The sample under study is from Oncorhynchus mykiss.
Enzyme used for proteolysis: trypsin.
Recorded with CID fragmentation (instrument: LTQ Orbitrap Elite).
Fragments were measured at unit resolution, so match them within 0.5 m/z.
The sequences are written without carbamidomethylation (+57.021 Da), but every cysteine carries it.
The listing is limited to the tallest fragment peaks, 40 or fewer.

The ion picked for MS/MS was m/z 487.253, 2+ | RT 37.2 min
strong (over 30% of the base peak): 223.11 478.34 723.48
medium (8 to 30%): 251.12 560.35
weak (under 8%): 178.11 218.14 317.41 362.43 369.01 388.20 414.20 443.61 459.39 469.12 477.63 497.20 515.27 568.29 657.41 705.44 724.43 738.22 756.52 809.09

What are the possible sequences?
SYYTAAVAK - 99%

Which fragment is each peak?
ion	m/z
y7	723.48
a2	223.11
prec-H2O++	478.34
b2	251.12
y6	560.35
y5	459.39
b3	414.20
y7 M+1	724.43
b4	515.27
y4	388.20
b5-H2O	568.29

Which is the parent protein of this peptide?
Vitellogenin (vtg1, Q92093), residues 803 to 811; number of other genes with the same peptide: 42.

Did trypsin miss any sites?
Count: 0.

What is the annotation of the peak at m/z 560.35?
The peak at m/z 560.35 comes from y6, that is, the last 6 residues (TAAVAK), charge 1+.